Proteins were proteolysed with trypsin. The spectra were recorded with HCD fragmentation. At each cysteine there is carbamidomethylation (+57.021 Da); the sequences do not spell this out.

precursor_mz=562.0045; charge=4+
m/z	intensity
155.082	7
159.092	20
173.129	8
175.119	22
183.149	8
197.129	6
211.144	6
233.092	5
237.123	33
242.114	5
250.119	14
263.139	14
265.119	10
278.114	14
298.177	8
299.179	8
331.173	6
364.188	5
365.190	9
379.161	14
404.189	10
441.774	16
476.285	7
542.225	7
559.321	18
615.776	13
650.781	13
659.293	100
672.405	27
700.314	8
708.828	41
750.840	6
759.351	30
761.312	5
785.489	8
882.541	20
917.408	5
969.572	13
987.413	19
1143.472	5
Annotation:
175.119,y1 +R
404.189,y3 +ND
761.312,y6 +NNE
987.413,y8 +PE
615.776,y10++ +SR
659.293,y11++ +S
708.828,y12++ +V
759.351,y13++ +T
265.119,b2 +TY
379.161,b3 +N
542.225,b4 +Y
650.781,y11-NH3++
700.314,y12-NH3++
750.840,y13-NH3++
237.123,a2
250.119,int. YN-CO
278.114,int. YN
331.173,int. SSR
159.092,imm W
Plausible peptides:
- TYNYWTVSSRPENNENDR	99%
Formula: C95H137N29O35
Mass error: +2.5 ppm
Explained intensity: 65%
Bonds covered: 11 of 17
Order not shown by the fragments: T1-Y2, S9-R10, P11-E12, N13-E15, N16-D17